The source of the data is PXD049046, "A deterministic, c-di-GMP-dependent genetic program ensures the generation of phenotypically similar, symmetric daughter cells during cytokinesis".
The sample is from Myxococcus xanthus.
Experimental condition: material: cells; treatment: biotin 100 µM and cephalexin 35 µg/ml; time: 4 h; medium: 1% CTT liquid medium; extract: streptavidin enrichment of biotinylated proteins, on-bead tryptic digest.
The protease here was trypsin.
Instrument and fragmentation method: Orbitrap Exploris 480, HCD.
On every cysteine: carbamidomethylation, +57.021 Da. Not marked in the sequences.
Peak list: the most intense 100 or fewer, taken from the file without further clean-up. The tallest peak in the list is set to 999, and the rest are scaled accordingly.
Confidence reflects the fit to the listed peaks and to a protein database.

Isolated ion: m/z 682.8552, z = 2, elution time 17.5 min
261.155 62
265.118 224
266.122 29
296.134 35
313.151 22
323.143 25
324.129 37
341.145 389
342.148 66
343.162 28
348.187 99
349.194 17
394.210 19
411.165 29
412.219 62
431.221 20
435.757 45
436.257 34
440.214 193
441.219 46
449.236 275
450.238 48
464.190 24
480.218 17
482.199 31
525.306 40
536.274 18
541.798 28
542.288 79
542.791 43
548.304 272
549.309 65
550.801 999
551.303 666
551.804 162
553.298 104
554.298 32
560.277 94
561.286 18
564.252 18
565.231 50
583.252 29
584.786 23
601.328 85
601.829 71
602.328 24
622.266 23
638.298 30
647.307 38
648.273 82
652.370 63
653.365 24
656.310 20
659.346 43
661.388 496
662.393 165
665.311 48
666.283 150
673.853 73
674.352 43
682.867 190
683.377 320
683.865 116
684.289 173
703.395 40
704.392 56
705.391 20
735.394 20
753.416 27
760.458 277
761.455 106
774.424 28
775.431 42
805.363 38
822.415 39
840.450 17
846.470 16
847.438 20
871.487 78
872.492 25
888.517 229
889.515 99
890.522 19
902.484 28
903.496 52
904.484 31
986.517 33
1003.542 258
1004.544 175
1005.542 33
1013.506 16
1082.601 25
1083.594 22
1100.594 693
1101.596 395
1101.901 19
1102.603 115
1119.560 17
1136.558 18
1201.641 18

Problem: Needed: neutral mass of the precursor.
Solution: 1363.696 Da, i.e. (m/z − 1.00728) × 2.

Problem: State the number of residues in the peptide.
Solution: Its length is 13 residues.

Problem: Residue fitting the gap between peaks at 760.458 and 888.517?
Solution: They sit 128.059 apart, and that matches glutamine (Q) (residue mass 128.059).

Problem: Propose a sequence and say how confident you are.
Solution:
#1 YTPDQVLVTSGGK [firm]

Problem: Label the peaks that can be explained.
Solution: {"261.155": "y3", "348.187": "y4", "449.236": "y5", "548.304": "y6", "661.388": "y7", "760.458": "y8", "888.517": "y9", "1003.542": "y10", "1100.594": "y11", "550.801": "y11++", "1201.641": "y12", "601.328": "y12++", "265.118": "b2", "431.221": "y5-H2O", "871.487": "y9-NH3", "435.757": "y9-H2O++", "986.517": "y10-NH3", "541.798": "y11-H2O++", "542.288": "y11-NH3++", "673.853": "precursor-H2O++", "341.145": "int PDQ", "343.162": "int DQV", "440.214": "int PDQV", "553.298": "int PDQVL", "652.370": "int PDQVLV", "266.122": "b2 isotope", "342.148": "int PDQ isotope", "349.194": "y4 isotope", "436.257": "y9-H2O++ isotope", "441.219": "int PDQV isotope", "450.238": "y5 isotope", "542.791": "y11-NH3++ isotope", "549.309": "y6 isotope", "551.303": "y11++ isotope", "551.804": "y11++ 2nd isotope", "554.298": "int PDQVL isotope", "601.829": "y12++ isotope", "602.328": "y12++ 2nd isotope", "662.393": "y7 isotope", "674.352": "precursor-H2O++ isotope", "761.455": "y8 isotope", "872.492": "y9-NH3 isotope", "889.515": "y9 isotope", "890.522": "y9 2nd isotope", "1004.544": "y10 isotope", "1005.542": "y10 2nd isotope", "1101.596": "y11 isotope", "1102.603": "y11 2nd isotope"}

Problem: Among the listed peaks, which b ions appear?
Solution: b2.

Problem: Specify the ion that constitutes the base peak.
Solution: For m/z 550.801, the assignment is y11++: the last 11 residues (PDQVLVTSGGK), charge 2+.

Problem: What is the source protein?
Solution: Aminotransferase (HNV28_29735, A0A7Y4MUB7), residues 88 to 100.